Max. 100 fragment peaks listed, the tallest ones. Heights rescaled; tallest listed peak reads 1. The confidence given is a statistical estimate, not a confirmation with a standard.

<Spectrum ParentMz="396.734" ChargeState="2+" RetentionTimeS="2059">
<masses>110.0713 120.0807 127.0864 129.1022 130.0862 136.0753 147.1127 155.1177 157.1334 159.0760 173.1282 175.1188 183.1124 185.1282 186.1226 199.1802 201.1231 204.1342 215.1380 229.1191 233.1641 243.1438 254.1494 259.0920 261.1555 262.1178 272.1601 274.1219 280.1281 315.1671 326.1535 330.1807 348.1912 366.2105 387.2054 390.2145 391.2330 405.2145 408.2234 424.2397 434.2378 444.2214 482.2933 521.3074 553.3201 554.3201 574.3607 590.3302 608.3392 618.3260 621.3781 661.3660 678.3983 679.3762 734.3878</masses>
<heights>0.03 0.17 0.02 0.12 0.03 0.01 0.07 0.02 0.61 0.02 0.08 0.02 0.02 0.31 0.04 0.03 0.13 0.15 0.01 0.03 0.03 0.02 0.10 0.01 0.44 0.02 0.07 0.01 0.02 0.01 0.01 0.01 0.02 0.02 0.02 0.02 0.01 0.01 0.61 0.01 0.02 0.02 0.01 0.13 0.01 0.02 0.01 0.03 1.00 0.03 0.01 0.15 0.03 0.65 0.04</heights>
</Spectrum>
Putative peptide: LASLFGGK, probability 99%
Mods: none | Calculated monoisotopic mass: 791.4541 Da | Matched intensity: 90% | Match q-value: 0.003 | Measured neutral mass: 791.453 Da | Order taken from the database: none
Annotated peaks:
y1	147.1127
y2	204.1342
y3	261.1555
y4	408.2234
y5	521.3074
y6	608.3392
y7	679.3762
b2	185.1282
b3	272.1601
y1-H2O	129.1022
y1-NH3	130.0862
y2-H2O	186.1226
y3-H2O	243.1438
y4-H2O	390.2145
y6-H2O	590.3302
y7-H2O	661.3660
b3-H2O	254.1494
a2	157.1334
internal AS	159.0760
internal SL-CO	173.1282
internal SL-H2O	183.1124
internal SL	201.1231
internal FGG	262.1178
internal SLF-H2O	330.1807
internal SLF	348.1912
internal SLFG	405.2145
F immonium	120.0807

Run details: Sample details: run type: standard; material: synthetic tryptic peptide pool. Spectra were recorded on Orbitrap Fusion ETD using HCD fragmentation. Material: synthetic peptides.